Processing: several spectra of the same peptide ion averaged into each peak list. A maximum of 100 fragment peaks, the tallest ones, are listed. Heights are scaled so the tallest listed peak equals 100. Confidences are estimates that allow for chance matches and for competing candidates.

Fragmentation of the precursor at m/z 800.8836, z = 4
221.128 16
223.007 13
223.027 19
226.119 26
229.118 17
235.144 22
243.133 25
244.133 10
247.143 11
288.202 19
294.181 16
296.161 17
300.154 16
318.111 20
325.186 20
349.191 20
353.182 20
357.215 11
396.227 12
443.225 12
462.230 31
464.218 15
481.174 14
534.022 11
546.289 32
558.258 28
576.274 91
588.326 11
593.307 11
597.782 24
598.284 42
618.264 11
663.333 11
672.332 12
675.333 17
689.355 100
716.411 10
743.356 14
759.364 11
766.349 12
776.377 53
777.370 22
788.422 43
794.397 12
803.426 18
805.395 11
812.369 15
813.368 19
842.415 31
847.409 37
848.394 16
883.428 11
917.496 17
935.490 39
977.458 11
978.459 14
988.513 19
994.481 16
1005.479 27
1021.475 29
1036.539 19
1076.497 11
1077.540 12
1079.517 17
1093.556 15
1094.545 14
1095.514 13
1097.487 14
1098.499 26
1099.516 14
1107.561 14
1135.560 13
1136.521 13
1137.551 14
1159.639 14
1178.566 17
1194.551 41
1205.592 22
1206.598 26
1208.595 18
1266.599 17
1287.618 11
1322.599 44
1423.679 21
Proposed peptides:
1) DIKEQEVYMGEIPLMTDN(+0.98)GTFVINGTER: firm, 99%
Theoretical neutral mass: 3199.5053 Da
Explained intensity: 39%
Protein: DNA-directed RNA polymerase subunit beta (rpoB, P0A8V2)
Position in protein: 116-143
Taxon: Escherichia coli
Order not fixed by the main ion series: D1-I2, E4-E6, G10-E11, P13-D17, G25-R28
Annotation: [(689.355, "y6"), (576.274, "y5"), (1322.599, "b11"), (788.422, "y7"), (935.490, "y8"), (842.415, "b7"), (462.230, "y4"), (558.258, "y5-H2O"), (1005.479, "b8"), (1098.499, "y20^2+"), (318.111, "internal MGE"), (1036.539, "y9"), (1208.595, "y11"), (229.118, "b2"), (917.496, "y8-H2O"), (300.154, "internal GEI"), (1093.556, "y10"), (481.174, "internal YMGE"), (743.356, "b6"), (1094.545, "y10 isotope"), (1136.521, "b9"), (443.225, "internal PLMT"), (672.332, "y6-NH3"), (357.215, "b3"), (883.428, "y16^2+")]

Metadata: The sample is from Escherichia coli. Fragmentation: HCD.